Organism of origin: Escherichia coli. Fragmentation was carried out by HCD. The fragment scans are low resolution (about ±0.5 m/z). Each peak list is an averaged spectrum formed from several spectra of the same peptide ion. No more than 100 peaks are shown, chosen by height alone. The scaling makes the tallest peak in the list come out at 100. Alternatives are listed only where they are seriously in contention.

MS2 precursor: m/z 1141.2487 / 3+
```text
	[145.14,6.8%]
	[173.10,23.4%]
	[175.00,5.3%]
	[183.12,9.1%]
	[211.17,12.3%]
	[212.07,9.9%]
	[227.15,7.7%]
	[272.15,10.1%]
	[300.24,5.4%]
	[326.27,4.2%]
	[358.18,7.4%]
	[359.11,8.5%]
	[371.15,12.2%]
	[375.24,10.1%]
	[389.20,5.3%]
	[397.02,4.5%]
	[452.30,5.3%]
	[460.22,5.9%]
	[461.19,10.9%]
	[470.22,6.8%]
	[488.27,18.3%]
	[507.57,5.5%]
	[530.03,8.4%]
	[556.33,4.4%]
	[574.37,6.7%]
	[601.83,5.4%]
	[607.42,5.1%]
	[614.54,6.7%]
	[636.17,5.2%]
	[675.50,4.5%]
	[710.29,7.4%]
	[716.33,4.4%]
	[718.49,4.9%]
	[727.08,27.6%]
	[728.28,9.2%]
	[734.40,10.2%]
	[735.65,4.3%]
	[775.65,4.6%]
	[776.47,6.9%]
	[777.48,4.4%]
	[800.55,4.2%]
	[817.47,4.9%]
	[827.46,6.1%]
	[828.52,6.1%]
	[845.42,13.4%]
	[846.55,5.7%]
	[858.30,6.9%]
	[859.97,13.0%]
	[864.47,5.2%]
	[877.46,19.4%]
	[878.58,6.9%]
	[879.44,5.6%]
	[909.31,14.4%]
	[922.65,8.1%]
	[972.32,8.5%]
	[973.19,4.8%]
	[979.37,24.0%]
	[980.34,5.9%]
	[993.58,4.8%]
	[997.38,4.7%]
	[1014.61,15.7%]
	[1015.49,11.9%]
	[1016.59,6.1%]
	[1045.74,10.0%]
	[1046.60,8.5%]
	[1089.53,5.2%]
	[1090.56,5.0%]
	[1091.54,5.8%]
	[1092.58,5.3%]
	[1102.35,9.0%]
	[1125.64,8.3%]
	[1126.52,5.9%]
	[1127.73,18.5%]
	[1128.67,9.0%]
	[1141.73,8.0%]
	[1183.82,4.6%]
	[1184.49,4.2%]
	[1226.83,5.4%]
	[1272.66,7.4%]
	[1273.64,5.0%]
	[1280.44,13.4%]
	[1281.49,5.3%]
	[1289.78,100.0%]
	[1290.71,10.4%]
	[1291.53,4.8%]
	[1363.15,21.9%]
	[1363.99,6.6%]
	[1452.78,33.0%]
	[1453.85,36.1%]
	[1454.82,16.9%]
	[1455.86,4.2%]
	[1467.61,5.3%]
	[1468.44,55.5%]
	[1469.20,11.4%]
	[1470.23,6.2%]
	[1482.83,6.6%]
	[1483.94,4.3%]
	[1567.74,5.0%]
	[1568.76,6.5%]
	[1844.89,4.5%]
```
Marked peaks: 175.00: y1 | 461.19: y4 | 574.37: y5 | 675.50: y6 | 776.47: y7 | 877.46: y8 | 1014.61: y9 | 1127.73: y10 | 1226.83: y11 | 1452.78: y13 | 727.08: y13 2+ | 1567.74: y14 | 922.65: y16 2+ | 972.32: y17 2+ | 1045.74: y18 2+ | 1102.35: y19 2+ | 1183.82: y20 2+ | 859.97: y22 3+ | 1363.15: y23 2+ | 173.10: b2 | 272.15: b3 | 359.11: b4 | 488.27: b5 | 845.42: b8 | 556.33: y5-H2O | 470.22: b5-H2O | 1089.53: b19-H2O 2+ | 145.14: a2 | 460.22: a5 | 817.47: a8 | 777.48: y7 isotope | 846.55: b8 isotope | 878.58: y8 isotope | 1015.49: y9 isotope | 1128.67: y10 isotope | 1453.85: y13 isotope
Plausible peptides: {"TAVSEPLFPNYLFVEFDPEVIHTTTINATR": 0.99}
Mods: none
Molecular formula: C158H237N37O48
Backbone bonds with an ion: 22 of 29